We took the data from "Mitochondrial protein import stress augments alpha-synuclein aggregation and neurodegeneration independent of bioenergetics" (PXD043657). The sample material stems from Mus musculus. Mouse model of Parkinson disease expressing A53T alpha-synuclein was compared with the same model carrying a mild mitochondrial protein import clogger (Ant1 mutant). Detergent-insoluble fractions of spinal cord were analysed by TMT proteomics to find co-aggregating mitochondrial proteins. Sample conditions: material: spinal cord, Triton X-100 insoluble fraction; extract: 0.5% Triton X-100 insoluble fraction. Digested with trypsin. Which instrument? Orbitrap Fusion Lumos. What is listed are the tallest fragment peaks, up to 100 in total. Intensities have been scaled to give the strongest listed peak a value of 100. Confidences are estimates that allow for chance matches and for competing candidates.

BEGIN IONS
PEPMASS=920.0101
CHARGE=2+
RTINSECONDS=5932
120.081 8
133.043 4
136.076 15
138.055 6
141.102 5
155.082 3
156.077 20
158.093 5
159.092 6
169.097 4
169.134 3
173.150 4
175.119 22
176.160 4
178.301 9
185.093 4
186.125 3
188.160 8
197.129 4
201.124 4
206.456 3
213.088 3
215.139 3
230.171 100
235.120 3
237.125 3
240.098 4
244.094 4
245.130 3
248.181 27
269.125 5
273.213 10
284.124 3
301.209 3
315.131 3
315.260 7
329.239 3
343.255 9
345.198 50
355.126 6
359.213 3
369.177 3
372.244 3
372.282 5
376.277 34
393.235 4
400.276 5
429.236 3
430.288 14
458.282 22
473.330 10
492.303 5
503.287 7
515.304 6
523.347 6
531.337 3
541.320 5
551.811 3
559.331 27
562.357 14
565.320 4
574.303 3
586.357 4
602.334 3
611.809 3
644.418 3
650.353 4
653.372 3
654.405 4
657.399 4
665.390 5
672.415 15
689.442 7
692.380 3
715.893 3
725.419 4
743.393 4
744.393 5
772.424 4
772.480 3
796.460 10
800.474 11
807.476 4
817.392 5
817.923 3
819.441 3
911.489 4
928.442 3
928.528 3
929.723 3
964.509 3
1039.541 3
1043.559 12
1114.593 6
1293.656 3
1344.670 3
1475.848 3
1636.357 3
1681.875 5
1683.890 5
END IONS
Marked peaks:
- 376.277: y1 +K[TMT6plex]
- 562.357: y2 +W
- 725.419: y3 +Y
- 796.460: y4 +A
- 911.489: y5 +D
- 1039.541: y6 +Q
- 345.198: b1 +[TMT6plex]-D
- 458.282: b2 +I
- 559.331: b3 +T
- 672.415: b4 +L
- 800.474: b5 +Q
- 928.528: b6 +Q
- 1043.559: b7 +D
- 1114.593: b8 +A
- 541.320: b3-H2O
- 654.405: b4-H2O
- 430.288: a2
- 531.337: a3
- 644.418: a4
- 772.480: a5
- 315.131: QDA internal
- 136.076: imm Y
- 159.092: imm W
- 230.171: whole tag
Possible identities: {"[TMT6plex]-DITLQQDAYWK[TMT6plex]": "99%"}
Formula: C79[13C]8H133N17[15N]2O24 | Matched intensity: 49% | Bonds covered: 10 of 10 | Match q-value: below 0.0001 | From protein: Microtubule-associated protein 1A (Map1a, Q9QYR6) | Protein positions: 1660-1670 | Species: Mus musculus | Measured neutral mass: 1838.006 Da